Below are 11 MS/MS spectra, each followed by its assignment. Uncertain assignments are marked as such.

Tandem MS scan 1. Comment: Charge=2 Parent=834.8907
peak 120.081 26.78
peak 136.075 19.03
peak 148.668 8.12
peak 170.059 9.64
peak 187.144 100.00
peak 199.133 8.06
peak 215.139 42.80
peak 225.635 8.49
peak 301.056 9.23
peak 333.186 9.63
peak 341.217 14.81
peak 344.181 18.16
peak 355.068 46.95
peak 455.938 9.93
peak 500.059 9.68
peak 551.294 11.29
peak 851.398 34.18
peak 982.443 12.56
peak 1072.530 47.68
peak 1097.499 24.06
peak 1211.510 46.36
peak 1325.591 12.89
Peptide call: TIELDNMNADAFTGR picked at isotope +1
P(correct): 99%
Molecular formula: C69H110N20O26S
Share of listed intensity explained: 57%
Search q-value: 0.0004
Taxon: Flavobacterium johnsoniae
Peak labels:
ion	m/z
y3	333.19
y5	551.29
y8	851.40
y9	982.44
y11	1211.51
b2	215.14
b3	344.18
a2	187.14
imm(F)	120.08

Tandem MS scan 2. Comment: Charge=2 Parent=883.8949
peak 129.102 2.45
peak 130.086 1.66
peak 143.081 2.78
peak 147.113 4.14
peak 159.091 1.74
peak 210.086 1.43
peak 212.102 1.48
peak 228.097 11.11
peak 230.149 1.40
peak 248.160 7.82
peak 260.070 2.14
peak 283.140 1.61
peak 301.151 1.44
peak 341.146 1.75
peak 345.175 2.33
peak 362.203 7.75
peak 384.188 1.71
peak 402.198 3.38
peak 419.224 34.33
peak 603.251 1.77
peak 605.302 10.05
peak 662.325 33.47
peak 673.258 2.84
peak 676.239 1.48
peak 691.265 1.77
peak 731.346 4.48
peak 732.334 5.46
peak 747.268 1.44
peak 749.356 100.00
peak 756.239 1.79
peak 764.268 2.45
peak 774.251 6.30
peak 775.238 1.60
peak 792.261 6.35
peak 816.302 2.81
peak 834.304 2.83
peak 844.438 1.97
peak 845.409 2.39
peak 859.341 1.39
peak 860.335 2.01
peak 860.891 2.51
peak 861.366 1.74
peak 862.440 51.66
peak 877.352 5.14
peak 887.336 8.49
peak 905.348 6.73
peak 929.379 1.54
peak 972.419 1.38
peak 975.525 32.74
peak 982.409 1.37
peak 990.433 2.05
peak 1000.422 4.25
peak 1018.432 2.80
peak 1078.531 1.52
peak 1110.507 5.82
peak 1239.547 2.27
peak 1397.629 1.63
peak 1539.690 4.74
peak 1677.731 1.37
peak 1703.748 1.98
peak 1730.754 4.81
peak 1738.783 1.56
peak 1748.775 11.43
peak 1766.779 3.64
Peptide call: no confident match

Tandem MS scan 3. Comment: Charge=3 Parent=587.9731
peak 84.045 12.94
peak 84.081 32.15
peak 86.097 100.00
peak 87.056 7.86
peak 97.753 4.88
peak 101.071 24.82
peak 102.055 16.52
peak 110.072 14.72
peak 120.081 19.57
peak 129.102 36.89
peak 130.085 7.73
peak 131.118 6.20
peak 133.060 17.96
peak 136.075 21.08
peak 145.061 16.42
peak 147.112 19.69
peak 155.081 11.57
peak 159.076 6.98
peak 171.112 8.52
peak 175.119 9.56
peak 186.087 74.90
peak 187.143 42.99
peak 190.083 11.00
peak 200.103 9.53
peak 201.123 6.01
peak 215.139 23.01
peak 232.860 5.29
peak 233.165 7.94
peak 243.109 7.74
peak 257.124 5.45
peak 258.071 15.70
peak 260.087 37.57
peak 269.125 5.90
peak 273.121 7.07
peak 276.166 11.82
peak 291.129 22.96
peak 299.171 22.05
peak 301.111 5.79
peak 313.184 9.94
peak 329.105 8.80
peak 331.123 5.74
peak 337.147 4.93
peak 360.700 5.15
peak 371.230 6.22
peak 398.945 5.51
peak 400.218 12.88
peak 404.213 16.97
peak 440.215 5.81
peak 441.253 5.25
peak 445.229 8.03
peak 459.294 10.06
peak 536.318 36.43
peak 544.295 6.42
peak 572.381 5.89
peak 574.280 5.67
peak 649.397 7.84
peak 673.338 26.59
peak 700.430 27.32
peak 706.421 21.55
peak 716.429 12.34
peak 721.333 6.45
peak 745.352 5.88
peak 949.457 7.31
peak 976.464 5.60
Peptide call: VAHHVEPGNN[Deamidated]GIFLTR
P(correct): 80%
Close rivals: VAHHVEPGN[Deamidated]NGIFLTR (10%)
Taxon: Flavobacterium johnsoniae
Peak labels (first sequence):
ion	m/z
y1	175.12
y2	276.17
y4	536.32
y5	649.40
y6	706.42
b2	171.11
b4	445.23
b5	544.30
b6	673.34
int(PGN)	269.13
imm(E-H2O)	84.05
imm(L/I)	86.10
imm(N)	87.06
imm(E)	102.06
imm(H)	110.07
imm(F)	120.08

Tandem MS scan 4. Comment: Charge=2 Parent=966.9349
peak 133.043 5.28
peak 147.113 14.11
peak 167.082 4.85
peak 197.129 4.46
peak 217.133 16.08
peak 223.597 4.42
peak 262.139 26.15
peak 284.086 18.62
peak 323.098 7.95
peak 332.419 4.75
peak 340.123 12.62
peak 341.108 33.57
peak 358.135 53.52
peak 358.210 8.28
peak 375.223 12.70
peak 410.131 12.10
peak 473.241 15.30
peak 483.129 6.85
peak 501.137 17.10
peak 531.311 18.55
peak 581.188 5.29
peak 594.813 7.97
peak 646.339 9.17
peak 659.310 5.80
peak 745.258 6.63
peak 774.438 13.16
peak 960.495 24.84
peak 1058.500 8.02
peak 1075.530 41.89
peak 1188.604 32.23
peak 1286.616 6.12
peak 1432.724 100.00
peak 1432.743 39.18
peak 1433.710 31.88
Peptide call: EN[Ammonia-loss]GGC[Carbamidomethyl]PFLDADKDGVLDK
P(correct): 70%
Close rivals: other (30%)
Peak labels:
ion	m/z
y1	147.11
y2	262.14
y3	375.22
y5	531.31
y6	646.34
y7	774.44
y9	960.50
y10	1075.53
y11	1188.60
y11^2	594.81
y13	1432.72
b3	284.09
b4	341.11
b5	501.14
b7	745.26
y10-NH3	1058.50
b4-H2O	323.10
b5-H2O	483.13
int(PFL)	358.21
int(PFLD)	473.24
imm(C(cam))	133.04

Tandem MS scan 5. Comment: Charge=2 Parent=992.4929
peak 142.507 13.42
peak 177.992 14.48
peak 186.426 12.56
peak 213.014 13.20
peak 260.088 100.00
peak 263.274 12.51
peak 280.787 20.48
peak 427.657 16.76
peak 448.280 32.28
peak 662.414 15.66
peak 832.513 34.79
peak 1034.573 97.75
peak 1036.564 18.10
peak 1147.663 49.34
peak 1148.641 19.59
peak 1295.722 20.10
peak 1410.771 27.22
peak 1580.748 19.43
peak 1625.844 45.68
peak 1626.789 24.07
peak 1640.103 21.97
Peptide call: SGDVSEDFLSN[Deamidated]GLTLTSLK
P(correct): 90%
Molecular formula: C85H138N20O34
Precursor error: +1.4 ppm
Share of listed intensity explained: 60%
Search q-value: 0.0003
Taxon: Flavobacterium johnsoniae
Peak labels:
ion	m/z
y4	448.28
y6	662.41
y8	832.51
y10	1034.57
y11	1147.66
y15	1625.84
b3	260.09

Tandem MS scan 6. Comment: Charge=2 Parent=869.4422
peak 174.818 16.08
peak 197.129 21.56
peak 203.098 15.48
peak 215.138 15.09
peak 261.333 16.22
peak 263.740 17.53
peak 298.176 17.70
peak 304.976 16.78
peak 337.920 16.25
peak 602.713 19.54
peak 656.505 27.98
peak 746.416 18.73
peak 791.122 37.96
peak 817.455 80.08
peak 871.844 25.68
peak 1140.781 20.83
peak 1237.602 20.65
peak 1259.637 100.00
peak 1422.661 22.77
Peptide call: LTTYGGDNVASNSGILR
P(correct): 90%
Molecular formula: C73H120N22O27
Precursor error: +0.3 ppm
Share of listed intensity explained: 48%
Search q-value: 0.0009
Peptide ends: one end was not made by the enzyme
Peak labels:
ion	m/z
y7	746.42
y8	817.46
y13	1259.64
b2	215.14
b2-H2O	197.13
b3-H2O	298.18

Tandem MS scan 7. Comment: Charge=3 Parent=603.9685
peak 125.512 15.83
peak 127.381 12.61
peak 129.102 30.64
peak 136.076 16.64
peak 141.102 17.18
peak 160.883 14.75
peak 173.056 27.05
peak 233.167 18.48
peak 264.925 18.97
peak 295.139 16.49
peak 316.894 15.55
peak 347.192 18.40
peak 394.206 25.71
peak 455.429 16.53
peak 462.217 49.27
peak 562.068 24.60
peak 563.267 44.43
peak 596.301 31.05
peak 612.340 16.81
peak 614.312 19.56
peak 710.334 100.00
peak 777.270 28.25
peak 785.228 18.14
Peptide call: NPTVTTPEFLFTN[Deamidated]AEK
P(correct): 90%
Molecular formula: C82H124N18O28
Precursor error: +0.2 ppm
Share of listed intensity explained: 56%
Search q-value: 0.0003
Taxon: Flavobacterium johnsoniae
Peak labels:
ion	m/z
y3	347.19
y4	462.22
y5	563.27
y6	710.33
b6	614.31
y1-H2O	129.10
b3-H2O	295.14
b4-H2O	394.21
b6-H2O	596.30

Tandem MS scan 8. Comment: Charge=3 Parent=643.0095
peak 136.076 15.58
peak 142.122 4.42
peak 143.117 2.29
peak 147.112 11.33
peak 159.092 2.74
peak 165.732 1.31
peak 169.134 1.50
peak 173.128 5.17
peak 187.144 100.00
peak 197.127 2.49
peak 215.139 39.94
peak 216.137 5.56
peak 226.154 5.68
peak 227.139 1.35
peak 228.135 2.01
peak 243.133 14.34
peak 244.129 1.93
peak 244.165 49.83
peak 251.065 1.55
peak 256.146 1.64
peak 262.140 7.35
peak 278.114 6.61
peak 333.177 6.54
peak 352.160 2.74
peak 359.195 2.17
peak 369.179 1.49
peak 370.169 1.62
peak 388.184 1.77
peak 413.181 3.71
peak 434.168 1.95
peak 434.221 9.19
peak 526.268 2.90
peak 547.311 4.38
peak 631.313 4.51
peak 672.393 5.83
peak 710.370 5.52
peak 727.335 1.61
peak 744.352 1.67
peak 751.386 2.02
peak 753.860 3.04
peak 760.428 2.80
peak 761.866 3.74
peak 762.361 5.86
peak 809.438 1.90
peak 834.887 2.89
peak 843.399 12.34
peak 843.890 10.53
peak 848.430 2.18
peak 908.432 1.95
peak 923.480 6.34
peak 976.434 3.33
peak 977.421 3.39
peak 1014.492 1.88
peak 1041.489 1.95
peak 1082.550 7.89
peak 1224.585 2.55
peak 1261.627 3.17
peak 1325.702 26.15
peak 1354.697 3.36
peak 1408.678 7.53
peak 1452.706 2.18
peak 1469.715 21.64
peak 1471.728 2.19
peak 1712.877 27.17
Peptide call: TIN[Deamidated]GSKPWEIQSILDPK
P(correct): 65%
Close rivals: other (35%)
Peak labels:
ion	m/z
y1	147.11
y2	244.17
y3	359.20
y6	672.39
y11	1325.70
y15	1712.88
b2	215.14
b9	1014.49
y2-H2O	226.15
y2-NH3	227.14
y15-NH3^2	848.43
b2-H2O	197.13
b4-H2O	369.18
b8-H2O^2	434.22
a2	187.14
int(EI)	243.13
int(N[Deamidated]GSK)	388.18
int(PWE)	413.18
int(PWEI)	526.27
imm(W)	159.09

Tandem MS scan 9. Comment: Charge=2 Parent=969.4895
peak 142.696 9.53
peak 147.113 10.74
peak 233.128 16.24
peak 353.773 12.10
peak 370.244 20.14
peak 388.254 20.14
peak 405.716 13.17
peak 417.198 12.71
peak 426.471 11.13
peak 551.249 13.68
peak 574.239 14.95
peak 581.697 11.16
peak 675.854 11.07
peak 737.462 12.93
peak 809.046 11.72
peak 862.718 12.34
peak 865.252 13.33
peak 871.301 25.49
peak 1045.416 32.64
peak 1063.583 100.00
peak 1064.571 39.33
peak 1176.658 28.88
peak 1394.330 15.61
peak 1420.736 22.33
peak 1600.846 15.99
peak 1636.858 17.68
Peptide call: STLDTDEISFDNLVQLK
P(correct): 90%
Molecular formula: C84H136N20O32
Precursor error: +0.8 ppm
Share of listed intensity explained: 41%
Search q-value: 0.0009
Taxon: Flavobacterium johnsoniae
Peptide ends: one end was not made by the enzyme
Peak labels:
ion	m/z
y1	147.11
y3	388.25
y9	1063.58
y10	1176.66
y12	1420.74
b4	417.20
y3-H2O	370.24

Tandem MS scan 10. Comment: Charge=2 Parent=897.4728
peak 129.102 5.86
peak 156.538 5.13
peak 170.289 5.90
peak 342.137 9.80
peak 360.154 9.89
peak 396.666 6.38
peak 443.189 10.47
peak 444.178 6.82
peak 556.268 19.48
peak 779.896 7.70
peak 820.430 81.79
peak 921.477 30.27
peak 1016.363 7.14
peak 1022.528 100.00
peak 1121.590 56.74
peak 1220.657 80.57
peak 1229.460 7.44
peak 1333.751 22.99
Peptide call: TSGNTIVVTTPGTYQVR
P(correct): 90%
Molecular formula: C77H128N22O27
Precursor error: -0.5 ppm
Share of listed intensity explained: 90%
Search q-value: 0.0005
Taxon: Flavobacterium johnsoniae
Peptide ends: one end was not made by the enzyme
Peak labels:
ion	m/z
y7	820.43
y8	921.48
y9	1022.53
y10	1121.59
y11	1220.66
y12	1333.75
b4	360.15
b4-H2O	342.14
b5-H2O	443.19
b5-NH3	444.18
b6-H2O	556.27

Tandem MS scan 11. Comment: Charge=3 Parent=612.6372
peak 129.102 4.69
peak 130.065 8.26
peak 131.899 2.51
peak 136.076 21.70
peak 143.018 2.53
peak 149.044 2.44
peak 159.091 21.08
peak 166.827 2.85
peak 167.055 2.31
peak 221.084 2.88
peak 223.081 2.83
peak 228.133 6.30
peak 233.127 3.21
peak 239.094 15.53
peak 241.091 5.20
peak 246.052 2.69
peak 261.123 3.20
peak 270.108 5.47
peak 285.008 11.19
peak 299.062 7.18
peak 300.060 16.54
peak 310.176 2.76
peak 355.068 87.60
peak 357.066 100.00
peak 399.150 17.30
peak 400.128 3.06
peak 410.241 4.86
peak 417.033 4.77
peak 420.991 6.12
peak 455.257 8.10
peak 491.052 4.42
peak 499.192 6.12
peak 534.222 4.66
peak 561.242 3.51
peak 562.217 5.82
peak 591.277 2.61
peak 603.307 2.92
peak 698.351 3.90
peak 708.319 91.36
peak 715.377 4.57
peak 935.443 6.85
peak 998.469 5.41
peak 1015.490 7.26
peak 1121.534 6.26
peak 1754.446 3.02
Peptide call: LGGLNPYWNIPD[Carbamidomethyl]EYK
P(correct): 40%
Close rivals: LGGLNPYWNIPDE[Carbamidomethyl]YK (35%); other (25%)
Same sequence; the site is what is uncertain.
Peak labels (first sequence):
ion	m/z
y2	310.18
y5	708.32
y7	935.44
y8	1121.53
b3	228.13
b5	455.26
b7	715.38
b9	1015.49
y1-H2O	129.10
b7-NH3	698.35
b9-NH3	998.47
int(PD[Carbamidomethyl]E)	399.15
int(NPYW)	561.24
int(PD[Carbamidomethyl]EY)	562.22
imm(Y)	136.08
imm(W)	159.09

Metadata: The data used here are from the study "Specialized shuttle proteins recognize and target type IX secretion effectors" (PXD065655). The sample comes from Flavobacterium johnsoniae. The study asks which PorP/SprF-like shuttle proteins recognize Type B C-terminal domains (CTDs) of type IX secretion substrates in Flavobacterium johnsoniae. Strains producing sfGFP fused to various CTDs, or periplasmic sfGFP as a control, were cross-linked and anti-GFP pull-downs were analysed by label-free quantitative proteomics, with three biological replicates each injected three times. The protein sample was treated with trypsin for digestion. Source instrument: Q Exactive Plus. Multiply charged fragments may be listed at their singly charged m/z, since the data were charge-deconvoluted.